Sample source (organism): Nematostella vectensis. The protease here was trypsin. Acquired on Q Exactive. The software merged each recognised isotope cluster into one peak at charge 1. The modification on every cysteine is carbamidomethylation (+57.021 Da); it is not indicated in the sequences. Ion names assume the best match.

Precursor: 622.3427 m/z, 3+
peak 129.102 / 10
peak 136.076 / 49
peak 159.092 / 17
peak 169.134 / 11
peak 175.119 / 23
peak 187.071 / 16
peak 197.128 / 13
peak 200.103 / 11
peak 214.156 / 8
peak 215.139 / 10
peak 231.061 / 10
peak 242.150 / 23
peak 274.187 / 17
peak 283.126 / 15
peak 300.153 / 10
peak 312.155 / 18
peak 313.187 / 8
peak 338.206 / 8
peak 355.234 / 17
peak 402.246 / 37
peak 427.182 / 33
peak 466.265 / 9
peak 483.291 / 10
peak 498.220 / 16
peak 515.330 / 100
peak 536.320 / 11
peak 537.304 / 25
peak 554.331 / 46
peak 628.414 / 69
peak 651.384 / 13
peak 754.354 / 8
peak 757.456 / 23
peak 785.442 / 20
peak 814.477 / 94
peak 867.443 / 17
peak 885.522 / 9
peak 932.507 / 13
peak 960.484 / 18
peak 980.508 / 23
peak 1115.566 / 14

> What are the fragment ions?
175.119 = y1, 274.187 = y2, 402.246 = y3, 515.330 = y4, 628.414 = y5, 757.456 = y6, 814.477 = y7, 885.522 = y8, 1115.566 = y10, 242.150 = b2, 355.234 = b3, 483.291 = b4, 554.331 = b5, 651.384 = b6, 980.508 = b9, 338.206 = b3-NH3, 466.265 = b4-NH3, 536.320 = b5-H2O, 537.304 = b5-NH3, 214.156 = a2, 169.134 = PV-CO internal, 187.071 = DA internal, 197.128 = PV internal, 200.103 = QA internal, 231.061 = DD internal, 300.153 = GEI internal, 312.155 = PVD internal, 313.187 = LQA internal, 427.182 = PVDD internal, 498.220 = PVDDA internal

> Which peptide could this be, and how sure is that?
QLLQAPVDDAGEILQVR
Match probability: 99%

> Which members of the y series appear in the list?
y1, y2, y3, y4, y5, y6, y7, y8 and y10.